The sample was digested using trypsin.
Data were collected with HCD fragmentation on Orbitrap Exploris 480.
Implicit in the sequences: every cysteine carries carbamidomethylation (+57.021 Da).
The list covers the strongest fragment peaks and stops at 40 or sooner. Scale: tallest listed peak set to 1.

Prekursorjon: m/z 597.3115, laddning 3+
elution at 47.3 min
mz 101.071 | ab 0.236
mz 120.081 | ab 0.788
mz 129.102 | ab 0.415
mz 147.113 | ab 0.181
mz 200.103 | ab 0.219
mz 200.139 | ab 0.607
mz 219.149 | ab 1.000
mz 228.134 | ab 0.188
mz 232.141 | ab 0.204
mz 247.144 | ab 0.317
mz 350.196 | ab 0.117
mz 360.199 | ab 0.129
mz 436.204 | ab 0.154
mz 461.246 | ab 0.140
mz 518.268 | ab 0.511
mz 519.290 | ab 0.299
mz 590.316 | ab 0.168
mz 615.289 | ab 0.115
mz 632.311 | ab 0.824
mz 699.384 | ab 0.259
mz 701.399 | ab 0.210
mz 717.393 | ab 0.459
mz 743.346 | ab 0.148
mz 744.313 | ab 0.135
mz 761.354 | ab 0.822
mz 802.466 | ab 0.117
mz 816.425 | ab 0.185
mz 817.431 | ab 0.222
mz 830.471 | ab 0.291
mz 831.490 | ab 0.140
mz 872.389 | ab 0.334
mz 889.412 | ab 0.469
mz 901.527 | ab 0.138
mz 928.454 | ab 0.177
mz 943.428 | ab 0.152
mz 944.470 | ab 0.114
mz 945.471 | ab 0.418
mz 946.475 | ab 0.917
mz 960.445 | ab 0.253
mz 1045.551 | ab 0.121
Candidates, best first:
1. NIKYPTIAQENGTQGR | 0.99
Formula: C76H124N24O26 | Precursor mass error: +0.5 ppm | Matched intensity: 55% | Backbone bonds with an ion: 11 of 15 | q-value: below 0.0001 | Measured neutral mass: 1788.913 Da | Residues the ladder does not order: N1-I2, K3-Y4, P5-T6, G15-R16
Interpreted peaks: 232.141 y2 | 360.199 y3 | 461.246 y4 | 518.268 y5 | 632.311 y6 | 761.354 y7 | 889.412 y8 | 960.445 y9 | 228.134 b2 | 519.290 b4 | 717.393 b6 | 830.471 b7 | 615.289 y6-NH3 | 743.346 y7-H2O | 872.389 y8-NH3 | 436.204 y8-H2O^2 | 943.428 y9-NH3 | 699.384 b6-H2O | 350.196 b6-H2O^2 | 200.139 a2 | 200.103 internal AQ | 101.071 imm(Q)